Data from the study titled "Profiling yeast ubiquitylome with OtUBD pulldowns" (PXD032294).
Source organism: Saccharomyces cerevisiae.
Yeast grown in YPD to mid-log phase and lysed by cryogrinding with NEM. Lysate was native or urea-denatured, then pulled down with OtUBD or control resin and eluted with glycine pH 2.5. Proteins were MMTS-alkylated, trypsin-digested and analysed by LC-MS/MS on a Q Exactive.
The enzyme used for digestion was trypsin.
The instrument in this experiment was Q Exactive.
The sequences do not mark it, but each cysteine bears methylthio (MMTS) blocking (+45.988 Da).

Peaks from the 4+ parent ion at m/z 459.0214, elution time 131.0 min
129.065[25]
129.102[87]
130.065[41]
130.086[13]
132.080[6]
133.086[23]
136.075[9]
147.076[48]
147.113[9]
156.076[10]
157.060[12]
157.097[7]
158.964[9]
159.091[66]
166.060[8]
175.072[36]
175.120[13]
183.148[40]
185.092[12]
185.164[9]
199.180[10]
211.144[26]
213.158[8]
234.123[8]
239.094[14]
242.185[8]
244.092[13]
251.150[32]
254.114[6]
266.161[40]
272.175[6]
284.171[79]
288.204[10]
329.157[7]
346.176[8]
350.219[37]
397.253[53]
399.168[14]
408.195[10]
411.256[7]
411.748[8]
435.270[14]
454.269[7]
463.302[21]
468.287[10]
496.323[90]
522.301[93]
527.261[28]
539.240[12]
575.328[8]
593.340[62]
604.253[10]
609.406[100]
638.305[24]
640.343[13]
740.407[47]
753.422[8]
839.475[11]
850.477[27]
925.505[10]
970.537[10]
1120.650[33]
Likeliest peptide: SSSPIIKPDWIIVIHK, 99%
Monoisotopic mass: 1832.0560 Da
Intensity explained: 53%
Bond coverage: 8 of 15
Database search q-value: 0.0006
Protein: Replication factor C subunit 5 (RFC5, P38251)
Protein positions: 250-265
Taxon: Saccharomyces cerevisiae
Precursor neutral mass: 1832.056 Da
Residues whose order the peaks leave open: S3-K7, P8-D9, W10-I11
Annotation: 129.10: y1-H2O, 130.09: y1-NH3, 147.08: a2, 147.11: y1, 157.06: b2-H2O, 159.09: immonium W, 175.07: b2, 244.09: b3-H2O, 266.16: y2-H2O, 284.17: y2, 350.22: int VIH, 397.25: y3, 399.17: int PDW, 411.26: int SPII, 454.27: int IKPD, 463.30: int IVIH, 496.32: y4, 527.26: int KPDW, 609.41: y5, 925.51: b9, 1120.65: y9